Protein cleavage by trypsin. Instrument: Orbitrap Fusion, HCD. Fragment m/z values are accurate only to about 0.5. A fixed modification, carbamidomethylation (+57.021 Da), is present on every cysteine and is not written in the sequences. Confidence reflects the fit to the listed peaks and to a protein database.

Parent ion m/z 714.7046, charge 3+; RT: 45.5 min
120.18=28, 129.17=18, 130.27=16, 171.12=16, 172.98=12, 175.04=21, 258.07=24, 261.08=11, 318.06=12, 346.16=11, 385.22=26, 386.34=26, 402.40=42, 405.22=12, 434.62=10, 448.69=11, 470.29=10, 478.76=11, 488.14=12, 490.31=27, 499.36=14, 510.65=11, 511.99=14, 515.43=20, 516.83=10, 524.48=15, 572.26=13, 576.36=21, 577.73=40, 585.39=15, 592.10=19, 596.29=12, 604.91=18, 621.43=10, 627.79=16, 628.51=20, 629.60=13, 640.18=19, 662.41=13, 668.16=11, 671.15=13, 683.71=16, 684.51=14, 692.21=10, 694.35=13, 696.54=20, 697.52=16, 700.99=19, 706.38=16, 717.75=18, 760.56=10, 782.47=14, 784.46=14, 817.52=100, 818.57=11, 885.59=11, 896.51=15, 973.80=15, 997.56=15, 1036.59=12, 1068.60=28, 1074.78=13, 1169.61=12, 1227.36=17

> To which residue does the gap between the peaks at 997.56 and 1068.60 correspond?
The difference is 71.04, which corresponds to alanine (A), residue mass 71.04.

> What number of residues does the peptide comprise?
The peptide has 21 residues.

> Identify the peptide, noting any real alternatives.
AVM(ox)VVHNETATGVTSNIGAVR
Confidence: 99%

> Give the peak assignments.
817.52 → y8
402.40 → y4
1068.60 → b10
576.36 → b11-H2O(2+) or y17(3+)
515.43 → y5
604.91 → b12-H2O(2+)
171.12 → b2
585.39 → b11(2+)
997.56 → b9
896.51 → b8
499.36 → b9(2+) or b5-NH3
1074.78 → y11
1169.61 → b11
818.57 → y8 M+1

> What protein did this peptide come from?
Serine--glyoxylate aminotransferase (KEC54_10185, A0AAX3WMZ9), residues 140 to 160 (shared; other genes: 1).

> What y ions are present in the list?
y4, y5, y8 and y11.